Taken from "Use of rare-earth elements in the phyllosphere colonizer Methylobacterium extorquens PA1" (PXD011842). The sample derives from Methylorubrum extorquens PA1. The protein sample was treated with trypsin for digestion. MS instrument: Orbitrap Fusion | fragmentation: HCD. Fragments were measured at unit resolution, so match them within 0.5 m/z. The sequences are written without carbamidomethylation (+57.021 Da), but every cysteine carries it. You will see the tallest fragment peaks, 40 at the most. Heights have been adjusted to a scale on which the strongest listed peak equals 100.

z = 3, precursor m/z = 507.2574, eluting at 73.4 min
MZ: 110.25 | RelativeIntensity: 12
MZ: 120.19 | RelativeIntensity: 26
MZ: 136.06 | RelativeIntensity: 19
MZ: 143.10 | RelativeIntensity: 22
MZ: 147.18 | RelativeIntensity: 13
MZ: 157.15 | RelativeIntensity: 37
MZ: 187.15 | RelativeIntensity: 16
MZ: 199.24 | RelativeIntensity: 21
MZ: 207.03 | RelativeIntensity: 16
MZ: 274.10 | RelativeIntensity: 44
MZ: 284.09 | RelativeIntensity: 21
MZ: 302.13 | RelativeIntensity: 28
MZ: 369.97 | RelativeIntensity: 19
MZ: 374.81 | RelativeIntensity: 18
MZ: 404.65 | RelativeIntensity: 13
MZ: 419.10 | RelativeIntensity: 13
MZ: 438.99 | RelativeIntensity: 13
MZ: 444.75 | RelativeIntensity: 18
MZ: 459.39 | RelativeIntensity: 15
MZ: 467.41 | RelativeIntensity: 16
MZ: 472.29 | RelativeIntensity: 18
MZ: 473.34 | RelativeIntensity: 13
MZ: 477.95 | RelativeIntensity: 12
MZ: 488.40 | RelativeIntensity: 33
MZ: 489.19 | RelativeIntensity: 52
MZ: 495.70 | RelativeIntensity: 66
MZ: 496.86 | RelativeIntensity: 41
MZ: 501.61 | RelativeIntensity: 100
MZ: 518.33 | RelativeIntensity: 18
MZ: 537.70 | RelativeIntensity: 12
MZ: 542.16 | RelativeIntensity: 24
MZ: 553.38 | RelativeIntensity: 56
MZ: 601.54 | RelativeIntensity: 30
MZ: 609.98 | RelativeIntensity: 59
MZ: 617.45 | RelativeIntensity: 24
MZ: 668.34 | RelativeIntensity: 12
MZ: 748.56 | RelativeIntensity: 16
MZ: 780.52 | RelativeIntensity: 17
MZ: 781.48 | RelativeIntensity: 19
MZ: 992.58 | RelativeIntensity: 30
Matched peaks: 489.19 (y5), 617.45 (y6), 748.56 (y7), 374.81 (y7^2), 992.58 (y9), 553.38 (y10^2), 609.98 (y11^2), 302.13 (b2), 157.15 (y1-18), 472.29 (y5-17), 284.09 (b2-18), 274.10 (a2), 501.61 (p-18^3)
Candidates, best first:
1) DWIIDEMKGSGLR (near certain)
Modifications: none
Calculated monoisotopic mass: 1518.7501 Da
Intensity explained: 48%
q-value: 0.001
Protein: NADH-quinone oxidoreductase subunit F (nuoF, A0AAX3WMA2)
Location: 41-53
Species: Methylorubrum extorquens
Precursor neutral mass: 1518.750 Da
Order not fixed by the main ion series: D1-W2, D5-E6, G9-R13